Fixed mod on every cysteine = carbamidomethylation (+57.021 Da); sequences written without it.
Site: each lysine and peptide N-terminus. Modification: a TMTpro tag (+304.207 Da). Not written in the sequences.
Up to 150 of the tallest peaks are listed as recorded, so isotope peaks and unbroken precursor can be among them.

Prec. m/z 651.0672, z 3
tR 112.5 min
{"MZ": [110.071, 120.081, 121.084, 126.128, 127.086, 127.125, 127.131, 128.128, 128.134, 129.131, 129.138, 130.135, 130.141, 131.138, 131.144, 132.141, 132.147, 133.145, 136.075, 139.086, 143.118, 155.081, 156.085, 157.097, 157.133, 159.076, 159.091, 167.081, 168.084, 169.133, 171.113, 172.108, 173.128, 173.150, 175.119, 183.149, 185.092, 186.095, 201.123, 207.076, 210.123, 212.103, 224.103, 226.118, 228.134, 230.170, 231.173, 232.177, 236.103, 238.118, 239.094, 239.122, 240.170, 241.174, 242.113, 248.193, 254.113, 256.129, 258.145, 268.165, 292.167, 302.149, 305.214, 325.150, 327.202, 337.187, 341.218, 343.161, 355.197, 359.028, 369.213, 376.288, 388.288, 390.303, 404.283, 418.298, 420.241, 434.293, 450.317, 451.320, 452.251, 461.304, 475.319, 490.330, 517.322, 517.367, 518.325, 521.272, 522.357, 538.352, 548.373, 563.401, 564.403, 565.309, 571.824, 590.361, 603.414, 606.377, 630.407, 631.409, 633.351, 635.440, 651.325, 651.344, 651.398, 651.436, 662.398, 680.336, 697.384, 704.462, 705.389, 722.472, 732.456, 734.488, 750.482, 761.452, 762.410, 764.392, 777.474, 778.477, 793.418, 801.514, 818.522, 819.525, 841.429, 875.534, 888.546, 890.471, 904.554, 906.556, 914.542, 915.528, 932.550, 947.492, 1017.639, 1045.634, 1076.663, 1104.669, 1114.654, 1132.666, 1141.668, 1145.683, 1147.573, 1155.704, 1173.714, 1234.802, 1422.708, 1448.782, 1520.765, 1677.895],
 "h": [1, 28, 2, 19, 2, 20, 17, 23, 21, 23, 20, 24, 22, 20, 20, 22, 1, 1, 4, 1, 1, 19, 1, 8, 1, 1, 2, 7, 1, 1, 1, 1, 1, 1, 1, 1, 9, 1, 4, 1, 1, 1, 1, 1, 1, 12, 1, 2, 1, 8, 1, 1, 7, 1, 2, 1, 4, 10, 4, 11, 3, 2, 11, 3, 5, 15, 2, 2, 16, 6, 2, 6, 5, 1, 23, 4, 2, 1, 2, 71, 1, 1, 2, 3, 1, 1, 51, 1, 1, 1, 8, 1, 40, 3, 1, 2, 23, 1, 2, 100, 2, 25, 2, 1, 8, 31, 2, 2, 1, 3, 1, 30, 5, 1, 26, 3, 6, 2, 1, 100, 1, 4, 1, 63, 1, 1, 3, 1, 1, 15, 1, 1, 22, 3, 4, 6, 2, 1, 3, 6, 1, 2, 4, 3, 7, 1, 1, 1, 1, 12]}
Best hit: VNLFPGLSPSALK (confidence 99%)
Chemical formula: C79[13C]14H153N17[15N]4O23 | Intensity explained: 83% | Bonds covered: 12 of 12 | Source protein: 182 kDa tankyrase-1-binding protein (Tnks1bp1, P58871) | Species: Mus musculus | Residues whose order the peaks leave open: none
Peak assignments:
ion	m/z
imm(F)	120.081
imm(F) M+1	121.084
reporter	126.128
internal-PG-28	127.086
reporter	127.125
reporter	127.131
reporter	128.128
reporter	128.134
reporter	129.131
reporter	129.138
reporter	130.135
reporter	130.141
reporter	131.138
reporter	131.144
reporter	132.141
reporter	132.147
reporter	133.145
internal-GL-28	143.118
internal-PG	155.081
internal-PG M+1	156.085
internal-SP-28	157.097
internal-SA	159.076
internal-SP-18	167.081
internal-SP-18 M+1	168.084
internal-GL	171.113
internal-LS-28	173.128
internal-SP	185.092
internal-SP M+1	186.095
internal-LS	201.123
internal-NL	228.134
internal-PSA-18	238.118
internal-PSA-18 M+1	239.122
internal-PSA	256.129
internal-GLS	258.145
internal-PGL	268.165
internal-FPG	302.149
tag ion	305.214
internal-SPSA	343.161
internal-PGLS	355.197
internal-PSAL	369.213
a1	376.288
b1	404.283
y1-17	434.293
y1	451.320
internal-PGLSP	452.251
a2	490.330
b2	518.325
y2	564.403
a3	603.414
b3	631.409
y3	635.440
y4-18	704.462
y4	722.472
a4	750.482
b4-17	761.452
b4	778.477
y5-18	801.514
y5	819.525
b5	875.534
y6-18	888.546
a6	904.554
y6	906.556
b6-18	914.542
b6-17	915.528
b6	932.550
a7	1017.639
b7	1045.634
y8	1076.663
a8	1104.669
b8-18	1114.654
b8	1132.666
y9-18	1155.704
y9	1173.714

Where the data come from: Derived from Mus musculus. Experimental condition: material: chondrocytes; extract: total protein (unenriched); fraction: 03. Proteolysis was carried out with trypsin. For these measurements the instrument was Orbitrap Fusion Lumos.